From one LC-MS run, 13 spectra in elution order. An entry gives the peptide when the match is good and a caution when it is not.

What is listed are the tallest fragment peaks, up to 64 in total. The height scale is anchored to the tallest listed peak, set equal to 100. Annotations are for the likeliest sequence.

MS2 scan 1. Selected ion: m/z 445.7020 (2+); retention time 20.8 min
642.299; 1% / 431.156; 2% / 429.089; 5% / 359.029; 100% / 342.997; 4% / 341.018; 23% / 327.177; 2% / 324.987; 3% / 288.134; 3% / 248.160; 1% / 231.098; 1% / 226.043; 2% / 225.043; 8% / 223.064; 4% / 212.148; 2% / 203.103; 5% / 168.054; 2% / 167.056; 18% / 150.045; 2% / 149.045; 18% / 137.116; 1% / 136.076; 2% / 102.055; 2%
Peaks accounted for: -
Ranking:
* TC[+125.0477]SALDR - 60%
* something unlisted - 40%

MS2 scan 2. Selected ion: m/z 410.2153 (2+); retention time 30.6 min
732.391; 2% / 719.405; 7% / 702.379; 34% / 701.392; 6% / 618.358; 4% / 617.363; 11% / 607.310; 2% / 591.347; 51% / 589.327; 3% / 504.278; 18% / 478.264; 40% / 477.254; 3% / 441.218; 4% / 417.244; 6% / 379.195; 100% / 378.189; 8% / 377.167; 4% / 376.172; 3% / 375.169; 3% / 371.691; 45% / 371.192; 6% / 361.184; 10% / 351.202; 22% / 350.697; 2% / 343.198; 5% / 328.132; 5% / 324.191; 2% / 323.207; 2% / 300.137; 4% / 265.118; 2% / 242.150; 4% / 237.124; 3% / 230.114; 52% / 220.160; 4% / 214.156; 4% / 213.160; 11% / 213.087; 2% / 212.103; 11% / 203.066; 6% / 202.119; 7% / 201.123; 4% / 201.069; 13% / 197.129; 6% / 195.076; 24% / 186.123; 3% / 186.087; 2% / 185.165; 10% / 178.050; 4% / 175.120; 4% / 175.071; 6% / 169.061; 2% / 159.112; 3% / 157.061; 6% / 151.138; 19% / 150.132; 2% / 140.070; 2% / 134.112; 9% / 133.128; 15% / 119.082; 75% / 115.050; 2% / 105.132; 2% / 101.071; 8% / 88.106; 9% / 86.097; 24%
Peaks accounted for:
| m/z | ion |
|---|---|
| 86.097 | imm. L/I |
| 175.071 | a2 |
| 175.120 | y1 |
| 203.066 | b2 |
| 417.244 | y3 |
| 504.278 | y4 |
| 617.363 | y5 |
| 732.391 | y6 |
Ranking:
* SDLSELR - 55%
* SDLSLER - 15%
* something unlisted - 30%
More than one peptide fits the precursor and some of the fragments.

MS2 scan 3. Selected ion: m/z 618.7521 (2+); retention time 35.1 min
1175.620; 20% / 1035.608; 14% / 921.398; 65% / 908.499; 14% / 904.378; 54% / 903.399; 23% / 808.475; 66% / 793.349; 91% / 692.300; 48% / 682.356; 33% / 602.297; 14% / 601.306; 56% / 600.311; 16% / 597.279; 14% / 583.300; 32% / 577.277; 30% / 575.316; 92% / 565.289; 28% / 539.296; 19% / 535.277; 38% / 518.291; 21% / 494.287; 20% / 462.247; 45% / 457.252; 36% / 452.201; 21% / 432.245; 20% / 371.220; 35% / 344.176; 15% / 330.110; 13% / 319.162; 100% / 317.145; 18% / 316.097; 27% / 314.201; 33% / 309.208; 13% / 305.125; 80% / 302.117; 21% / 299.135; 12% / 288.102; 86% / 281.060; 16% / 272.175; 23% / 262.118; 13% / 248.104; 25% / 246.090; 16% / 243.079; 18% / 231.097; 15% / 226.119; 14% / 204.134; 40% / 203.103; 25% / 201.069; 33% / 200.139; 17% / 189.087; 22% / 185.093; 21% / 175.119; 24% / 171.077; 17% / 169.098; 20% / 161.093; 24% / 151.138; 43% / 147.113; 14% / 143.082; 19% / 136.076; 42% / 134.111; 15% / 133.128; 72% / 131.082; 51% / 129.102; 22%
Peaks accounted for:
| m/z | ion |
|---|---|
| 175.119 | y1 |
| 288.102 | a2 |
| 316.097 | b2 |
| 344.176 | y2-NH3 |
| 452.201 | y7-H2O++ |
| 462.247 | y3 |
| 577.277 | y4 |
| 692.300 | y5 |
| 793.349 | y6 |
| 903.399 | y7-H2O |
| 904.378 | y7-NH3 |
Ranking:
* SC[+125.0477]QTDDTWR - 90%

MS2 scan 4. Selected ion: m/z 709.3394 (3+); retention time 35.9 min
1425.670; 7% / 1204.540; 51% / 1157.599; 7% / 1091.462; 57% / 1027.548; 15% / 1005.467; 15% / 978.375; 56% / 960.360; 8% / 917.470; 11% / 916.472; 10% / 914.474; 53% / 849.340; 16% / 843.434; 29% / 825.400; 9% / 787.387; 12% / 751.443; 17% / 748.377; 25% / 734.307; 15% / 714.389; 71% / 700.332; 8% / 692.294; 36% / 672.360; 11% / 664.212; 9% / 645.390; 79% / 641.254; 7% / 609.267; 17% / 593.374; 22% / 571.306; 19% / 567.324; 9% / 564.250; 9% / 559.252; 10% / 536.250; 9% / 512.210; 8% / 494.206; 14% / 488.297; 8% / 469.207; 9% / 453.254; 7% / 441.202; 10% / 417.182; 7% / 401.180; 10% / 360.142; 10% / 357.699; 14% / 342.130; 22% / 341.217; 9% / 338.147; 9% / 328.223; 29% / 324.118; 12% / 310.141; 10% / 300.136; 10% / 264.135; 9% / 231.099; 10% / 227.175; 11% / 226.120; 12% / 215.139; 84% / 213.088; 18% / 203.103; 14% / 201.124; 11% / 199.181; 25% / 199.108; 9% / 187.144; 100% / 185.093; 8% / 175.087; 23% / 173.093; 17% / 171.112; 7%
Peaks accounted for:
| m/z | ion |
|---|---|
| 203.103 | a2 |
| 213.088 | b2-H2O |
| 226.120 | int. PAG |
| 231.099 | b2 |
| 342.130 | b3-H2O |
| 357.699 | y5++ |
| 360.142 | b3 |
| 441.202 | b4-H2O |
| 469.207 | int. PAGNE |
| 488.297 | y3 |
| 714.389 | y5 |
| 748.377 | y13++ |
| 825.400 | y15-H2O++ |
| 843.434 | y6 |
| 914.474 | y7 |
| 1027.548 | y8 |
Ranking:
* ETEVGDPAGNELAEPEAK(gg)R - 90%

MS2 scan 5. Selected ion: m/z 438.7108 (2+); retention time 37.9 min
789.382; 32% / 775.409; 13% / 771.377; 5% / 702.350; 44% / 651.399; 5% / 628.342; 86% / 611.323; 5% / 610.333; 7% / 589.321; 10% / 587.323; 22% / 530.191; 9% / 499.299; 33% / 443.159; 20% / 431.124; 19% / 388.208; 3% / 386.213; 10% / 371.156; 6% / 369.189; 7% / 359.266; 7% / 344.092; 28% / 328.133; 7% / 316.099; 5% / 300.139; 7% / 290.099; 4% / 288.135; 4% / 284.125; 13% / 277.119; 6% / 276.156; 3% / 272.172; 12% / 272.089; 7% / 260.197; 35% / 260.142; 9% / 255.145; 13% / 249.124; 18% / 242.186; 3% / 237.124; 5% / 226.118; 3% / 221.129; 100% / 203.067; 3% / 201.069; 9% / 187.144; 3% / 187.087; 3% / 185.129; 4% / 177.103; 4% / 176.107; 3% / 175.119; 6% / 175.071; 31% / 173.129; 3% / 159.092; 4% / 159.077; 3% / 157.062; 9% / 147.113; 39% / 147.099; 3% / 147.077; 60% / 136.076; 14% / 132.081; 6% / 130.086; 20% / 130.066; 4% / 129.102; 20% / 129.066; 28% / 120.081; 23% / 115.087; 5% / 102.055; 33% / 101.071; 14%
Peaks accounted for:
| m/z | ion |
|---|---|
| 129.102 | y1-H2O |
| 130.086 | y1-NH3 |
| 147.077 | a2 |
| 147.113 | y1 |
| 157.062 | b2-H2O |
| 175.071 | b2 |
| 242.186 | y2-H2O |
| 260.197 | y2 |
| 272.089 | b3-H2O |
| 290.099 | b3 |
| 359.266 | y3 |
| 431.124 | int. SDC[+125.0477] |
| 443.159 | int. DC[+125.0477]V |
| 530.191 | int. SDC[+125.0477]V |
| 587.323 | y4 |
| 702.350 | y5 |
| 771.377 | y6-H2O |
| 789.382 | y6 |
Ranking:
* SSDC[+125.0477]VIK - 90%
Probable co-eluting peptide: TFEINPR (2+), giving y1 175.119, b2 249.124, y2 272.172, y3 386.213, y4 499.299, y5 628.342, y6 775.409

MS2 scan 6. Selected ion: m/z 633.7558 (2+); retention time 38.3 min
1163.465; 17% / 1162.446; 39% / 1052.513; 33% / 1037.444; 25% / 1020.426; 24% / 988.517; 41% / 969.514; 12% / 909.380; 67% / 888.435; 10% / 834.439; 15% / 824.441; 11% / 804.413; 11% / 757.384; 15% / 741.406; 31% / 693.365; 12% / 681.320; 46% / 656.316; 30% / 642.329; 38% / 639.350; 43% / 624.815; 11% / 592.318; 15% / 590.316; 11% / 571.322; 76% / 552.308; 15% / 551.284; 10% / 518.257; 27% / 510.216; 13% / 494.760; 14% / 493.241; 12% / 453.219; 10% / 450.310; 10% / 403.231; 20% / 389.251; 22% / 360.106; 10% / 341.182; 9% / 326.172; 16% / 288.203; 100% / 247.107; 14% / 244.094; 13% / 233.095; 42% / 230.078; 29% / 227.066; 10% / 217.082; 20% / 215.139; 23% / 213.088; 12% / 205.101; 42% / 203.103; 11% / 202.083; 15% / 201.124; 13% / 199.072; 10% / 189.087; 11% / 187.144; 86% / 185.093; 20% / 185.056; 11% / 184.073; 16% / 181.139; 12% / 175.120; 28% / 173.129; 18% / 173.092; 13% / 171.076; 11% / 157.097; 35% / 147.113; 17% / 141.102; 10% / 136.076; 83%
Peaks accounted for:
| m/z | ion |
|---|---|
| 136.076 | imm. Y |
| 175.120 | y1 |
| 202.083 | a2 |
| 230.078 | b2 |
| 288.203 | y2 |
| 403.231 | y3 |
| 510.216 | y7-H2O++ |
| 518.257 | y4 |
| 681.320 | y5 |
| 909.380 | y6 |
| 1020.426 | y7-NH3 |
| 1037.444 | y7 |
Ranking:
* NDQC[+125.0477]YDDIR - 90%

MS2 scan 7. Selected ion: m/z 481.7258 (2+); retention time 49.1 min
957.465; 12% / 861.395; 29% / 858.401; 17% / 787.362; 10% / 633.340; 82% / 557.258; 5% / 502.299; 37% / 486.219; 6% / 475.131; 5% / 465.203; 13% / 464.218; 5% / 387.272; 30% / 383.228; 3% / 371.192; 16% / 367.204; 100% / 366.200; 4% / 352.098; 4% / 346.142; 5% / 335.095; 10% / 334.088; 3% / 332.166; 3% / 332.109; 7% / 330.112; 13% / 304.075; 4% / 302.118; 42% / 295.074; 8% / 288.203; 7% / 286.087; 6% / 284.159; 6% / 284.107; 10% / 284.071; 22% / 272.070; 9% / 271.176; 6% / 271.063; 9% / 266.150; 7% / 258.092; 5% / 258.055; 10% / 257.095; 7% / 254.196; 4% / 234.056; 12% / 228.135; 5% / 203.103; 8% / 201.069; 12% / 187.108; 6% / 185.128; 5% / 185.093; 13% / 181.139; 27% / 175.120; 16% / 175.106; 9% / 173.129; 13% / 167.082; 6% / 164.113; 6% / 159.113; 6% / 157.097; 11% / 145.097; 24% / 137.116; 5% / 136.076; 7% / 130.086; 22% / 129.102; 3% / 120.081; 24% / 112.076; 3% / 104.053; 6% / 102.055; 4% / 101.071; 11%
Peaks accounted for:
| m/z | ion |
|---|---|
| 104.053 | imm. M |
| 175.120 | y1 |
| 271.176 | y2-NH3 |
| 288.203 | y2 |
| 302.118 | a2 |
| 330.112 | b2 |
| 346.142 | int. MDV |
| 387.272 | y3 |
| 475.131 | int. C[+125.0477]MD |
| 502.299 | y4 |
| 633.340 | y5 |
| 861.395 | y6 |
Ranking:
* TC[+125.0477]MDVLR - 90%

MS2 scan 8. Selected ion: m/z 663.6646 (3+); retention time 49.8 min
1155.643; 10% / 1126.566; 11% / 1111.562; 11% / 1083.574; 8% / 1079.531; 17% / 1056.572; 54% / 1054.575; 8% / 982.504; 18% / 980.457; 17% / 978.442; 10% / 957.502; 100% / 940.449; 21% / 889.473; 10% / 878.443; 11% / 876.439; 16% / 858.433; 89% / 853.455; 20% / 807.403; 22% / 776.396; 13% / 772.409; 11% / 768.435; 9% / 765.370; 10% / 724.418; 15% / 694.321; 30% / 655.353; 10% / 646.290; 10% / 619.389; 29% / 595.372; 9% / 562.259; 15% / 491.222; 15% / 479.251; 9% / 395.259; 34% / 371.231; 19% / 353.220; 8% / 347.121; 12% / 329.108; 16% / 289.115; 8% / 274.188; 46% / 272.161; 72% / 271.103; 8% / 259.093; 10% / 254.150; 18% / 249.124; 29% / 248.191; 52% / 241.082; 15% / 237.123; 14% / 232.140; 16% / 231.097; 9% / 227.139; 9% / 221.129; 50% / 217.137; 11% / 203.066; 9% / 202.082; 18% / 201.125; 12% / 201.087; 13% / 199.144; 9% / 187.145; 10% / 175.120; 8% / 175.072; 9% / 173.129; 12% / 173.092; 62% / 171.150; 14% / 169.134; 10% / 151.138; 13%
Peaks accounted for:
| m/z | ion |
|---|---|
| 175.072 | a2 |
| 175.120 | y1 |
| 203.066 | b2 |
| 232.140 | y2 |
| 329.108 | b4-H2O |
| 347.121 | b4 |
| 491.222 | y5 |
| 562.259 | y6 |
| 772.409 | y14++ |
| 776.396 | y8 |
| 889.473 | y9 |
Ranking:
* DSSGVPVSK(gg)ELLTAGSDGR - 90%

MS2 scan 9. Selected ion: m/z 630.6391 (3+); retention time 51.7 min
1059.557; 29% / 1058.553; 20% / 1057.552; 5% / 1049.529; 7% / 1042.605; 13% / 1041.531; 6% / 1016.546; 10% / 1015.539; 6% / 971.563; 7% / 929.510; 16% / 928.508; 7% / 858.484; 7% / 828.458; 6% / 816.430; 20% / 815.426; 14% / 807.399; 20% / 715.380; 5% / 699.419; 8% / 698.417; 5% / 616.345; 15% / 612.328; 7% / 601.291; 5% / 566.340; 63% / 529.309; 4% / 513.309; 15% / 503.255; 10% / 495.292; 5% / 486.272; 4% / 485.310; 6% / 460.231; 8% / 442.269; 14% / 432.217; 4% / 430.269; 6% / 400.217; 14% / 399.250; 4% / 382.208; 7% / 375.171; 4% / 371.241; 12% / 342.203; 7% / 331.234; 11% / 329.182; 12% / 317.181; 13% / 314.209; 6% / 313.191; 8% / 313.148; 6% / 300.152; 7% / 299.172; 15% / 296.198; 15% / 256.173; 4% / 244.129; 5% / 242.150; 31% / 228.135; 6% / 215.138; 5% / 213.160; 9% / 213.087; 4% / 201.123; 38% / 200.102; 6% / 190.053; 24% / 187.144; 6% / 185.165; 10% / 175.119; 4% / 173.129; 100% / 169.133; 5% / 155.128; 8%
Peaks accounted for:
| m/z | ion |
|---|---|
| 175.119 | y1 |
| 190.053 | b1 |
| 432.217 | y3 |
| 503.255 | y4 |
| 616.345 | y5 |
| 858.484 | y6 |
| 971.563 | y7 |
| 1042.605 | y8 |
Ranking:
* (ac)-M(ox)NSDQDVALK(gg)LAQER - 90%
Probable co-eluting peptide: SGVSITIDDPVR (2+), giving b3 244.129, y3 371.241, y5 601.291, y7 815.426, y8 928.508, y9 1015.539

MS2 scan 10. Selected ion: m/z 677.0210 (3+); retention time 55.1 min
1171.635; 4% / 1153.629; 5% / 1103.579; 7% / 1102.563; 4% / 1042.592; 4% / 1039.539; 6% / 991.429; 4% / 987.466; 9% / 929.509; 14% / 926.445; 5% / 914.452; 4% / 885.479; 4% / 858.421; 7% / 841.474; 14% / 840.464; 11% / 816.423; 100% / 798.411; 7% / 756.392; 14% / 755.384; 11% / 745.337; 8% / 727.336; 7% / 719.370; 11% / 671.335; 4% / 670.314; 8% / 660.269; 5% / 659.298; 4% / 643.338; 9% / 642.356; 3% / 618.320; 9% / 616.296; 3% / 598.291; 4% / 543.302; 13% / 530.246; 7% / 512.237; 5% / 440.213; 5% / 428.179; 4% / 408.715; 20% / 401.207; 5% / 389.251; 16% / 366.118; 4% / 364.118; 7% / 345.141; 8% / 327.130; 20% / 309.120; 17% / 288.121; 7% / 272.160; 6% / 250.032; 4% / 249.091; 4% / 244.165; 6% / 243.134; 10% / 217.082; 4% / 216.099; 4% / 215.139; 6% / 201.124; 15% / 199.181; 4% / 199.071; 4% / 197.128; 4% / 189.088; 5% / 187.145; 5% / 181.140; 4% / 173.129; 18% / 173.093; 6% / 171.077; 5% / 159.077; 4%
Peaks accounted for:
| m/z | ion |
|---|---|
| 159.077 | int. SA |
| 173.129 | int. IS-CO |
| 189.088 | a2 |
| 199.071 | b2-H2O |
| 201.124 | int. IS |
| 215.139 | int. EI-CO |
| 216.099 | int. SQ |
| 217.082 | b2 |
| 243.134 | int. EI |
| 272.160 | int. ISA |
| 288.121 | int. SAE |
| 327.130 | b3-H2O |
| 345.141 | b3 |
| 389.251 | y2 |
| 401.207 | int. ISAE |
| 408.715 | y6++ |
| 428.179 | int. PTND |
| 440.213 | b4-H2O |
| 616.296 | b6 |
| 618.320 | y4 |
| 670.314 | int. PTNDK(gg) |
| 719.370 | y5 |
| 745.337 | b7 |
| 798.411 | y6-H2O |
| 816.423 | y6 |
| 858.421 | b8 |
| 929.509 | y7 |
| 987.466 | b9 |
| 1042.592 | y8 |
| 1153.629 | y9-H2O |
| 1171.635 | y9 |
Ranking:
* ESQISAEIELLPTNDK(gg)K - 95%

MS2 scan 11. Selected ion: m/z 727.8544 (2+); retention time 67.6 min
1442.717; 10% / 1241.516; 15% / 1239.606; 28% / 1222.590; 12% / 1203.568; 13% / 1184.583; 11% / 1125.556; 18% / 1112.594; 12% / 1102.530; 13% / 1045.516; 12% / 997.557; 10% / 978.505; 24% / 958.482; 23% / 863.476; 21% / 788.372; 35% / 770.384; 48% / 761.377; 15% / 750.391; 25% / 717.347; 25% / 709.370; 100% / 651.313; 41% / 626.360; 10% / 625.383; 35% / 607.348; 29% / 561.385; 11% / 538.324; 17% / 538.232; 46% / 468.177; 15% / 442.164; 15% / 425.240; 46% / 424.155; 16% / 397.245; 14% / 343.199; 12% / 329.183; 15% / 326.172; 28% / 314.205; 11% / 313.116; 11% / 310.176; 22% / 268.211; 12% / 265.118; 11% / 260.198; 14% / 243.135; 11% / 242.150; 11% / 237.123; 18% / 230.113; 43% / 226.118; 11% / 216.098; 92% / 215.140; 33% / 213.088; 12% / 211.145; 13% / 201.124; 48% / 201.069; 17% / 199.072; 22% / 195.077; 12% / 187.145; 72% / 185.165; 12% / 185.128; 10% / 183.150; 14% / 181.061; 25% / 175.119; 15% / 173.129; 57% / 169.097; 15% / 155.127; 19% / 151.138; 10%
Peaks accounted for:
| m/z | ion |
|---|---|
| 199.072 | b2-NH3 |
| 216.098 | b2 |
| 310.176 | y2 |
| 313.116 | b3-NH3 |
| 538.232 | y3 |
| 651.313 | y4 |
| 750.391 | y5 |
| 863.476 | y6 |
| 978.505 | y7 |
| 1125.556 | y8 |
| 1222.590 | y9-NH3 |
| 1239.606 | y9 |
Ranking:
* SQNFDLVIC[+125.0477]YK - 90%

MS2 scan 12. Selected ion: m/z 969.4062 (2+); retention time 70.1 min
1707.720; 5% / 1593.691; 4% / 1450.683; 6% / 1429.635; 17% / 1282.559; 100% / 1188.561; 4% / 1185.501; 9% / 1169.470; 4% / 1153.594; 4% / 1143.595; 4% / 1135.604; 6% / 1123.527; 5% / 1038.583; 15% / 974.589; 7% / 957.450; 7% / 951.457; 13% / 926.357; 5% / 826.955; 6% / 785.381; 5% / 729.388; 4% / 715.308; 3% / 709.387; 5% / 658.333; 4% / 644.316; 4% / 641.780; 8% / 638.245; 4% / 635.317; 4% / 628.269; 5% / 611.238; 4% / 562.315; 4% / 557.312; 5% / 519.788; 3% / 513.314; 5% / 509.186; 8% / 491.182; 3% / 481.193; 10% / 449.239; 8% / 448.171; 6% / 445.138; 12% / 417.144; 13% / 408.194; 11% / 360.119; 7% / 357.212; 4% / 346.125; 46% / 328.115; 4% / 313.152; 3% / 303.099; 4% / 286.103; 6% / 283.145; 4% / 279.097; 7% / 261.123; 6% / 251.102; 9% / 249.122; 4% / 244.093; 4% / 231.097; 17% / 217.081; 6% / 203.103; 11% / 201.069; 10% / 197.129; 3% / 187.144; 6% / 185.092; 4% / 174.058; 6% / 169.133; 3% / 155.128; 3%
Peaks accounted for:
| m/z | ion |
|---|---|
| 203.103 | a2 |
| 217.081 | int. SE |
| 231.097 | b2 |
| 251.102 | int. DY-CO |
| 279.097 | int. DY |
| 328.115 | b3-H2O |
| 346.125 | b3 |
| 357.212 | y3 |
| 408.194 | int. YFP |
| 445.138 | int. C[+125.0477]SE |
| 481.193 | a4 |
| 491.182 | b4-H2O |
| 509.186 | b4 |
| 513.314 | y4 |
| 638.245 | b5-H2O |
| 641.780 | y9++ |
| 715.308 | y10++ |
| 729.388 | y6 |
| 957.450 | y7 |
| 1185.501 | y8 |
| 1282.559 | y9 |
| 1429.635 | y10 |
| 1707.720 | y12 |
Ranking:
* TEDYFPC[+125.0477]C[+125.0477]SERPQL - 90%

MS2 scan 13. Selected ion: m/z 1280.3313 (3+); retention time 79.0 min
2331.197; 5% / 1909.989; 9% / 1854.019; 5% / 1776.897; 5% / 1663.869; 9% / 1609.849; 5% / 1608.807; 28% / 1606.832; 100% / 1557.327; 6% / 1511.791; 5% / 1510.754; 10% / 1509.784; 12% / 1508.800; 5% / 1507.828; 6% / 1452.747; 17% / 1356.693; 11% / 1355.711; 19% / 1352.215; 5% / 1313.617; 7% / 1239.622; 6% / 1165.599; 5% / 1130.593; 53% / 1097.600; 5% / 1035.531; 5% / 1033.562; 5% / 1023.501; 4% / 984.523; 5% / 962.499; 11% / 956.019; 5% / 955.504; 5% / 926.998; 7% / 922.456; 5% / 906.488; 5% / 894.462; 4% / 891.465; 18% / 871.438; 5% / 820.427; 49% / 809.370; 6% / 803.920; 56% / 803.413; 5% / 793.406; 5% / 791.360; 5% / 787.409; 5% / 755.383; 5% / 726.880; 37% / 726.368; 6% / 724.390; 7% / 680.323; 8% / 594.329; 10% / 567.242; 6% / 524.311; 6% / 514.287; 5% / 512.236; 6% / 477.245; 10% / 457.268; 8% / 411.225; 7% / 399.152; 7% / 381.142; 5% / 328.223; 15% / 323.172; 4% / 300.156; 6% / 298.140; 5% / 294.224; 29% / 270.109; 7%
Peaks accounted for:
| m/z | ion |
|---|---|
| 328.223 | b3 |
| 457.268 | b4 |
| 514.287 | b5 |
| 726.368 | b7 |
| 894.462 | b9 |
| 1023.501 | b10 |
| 1035.531 | y10-H2O |
| 1352.215 | y25++ |
| 1508.800 | y28++ |
| 1511.791 | y15-H2O |
| 1557.327 | y29++ |
| 1608.807 | y16-H2O |
Ranking:
* TLLEGPDPAELLLMGSYLGK(gg)PGPPQPAPAPEGQDLR - 60%
* something unlisted - 40%

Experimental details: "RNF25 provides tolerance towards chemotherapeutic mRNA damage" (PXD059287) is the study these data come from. The sample was obtained from Homo sapiens. The study asks how cells tolerate RNA damage caused by the chemotherapeutic nucleoside analogue azacytidine, and identifies RNF25 as a resistance factor and GCN1/GCN2 as mediators of the integrated stress response. Triple-SILAC-labelled HAP1 cells of different genotypes (control AAVS, RNF25, GCN1 or GCN2 knockout) were treated with cytidine or azacytidine for 4 hours. Labels were pooled, and ubiquitylome (diGly) and phosphoproteome enrichments were analysed. The sample: strain: HAP1; material: cells; dose: 5 µM; time: 4 hours; extract: diGly (ubiquitin remnant) peptide enrichment. Proteins were proteolysed with trypsin. MS/MS on Q Exactive Plus, fragmentation by HCD.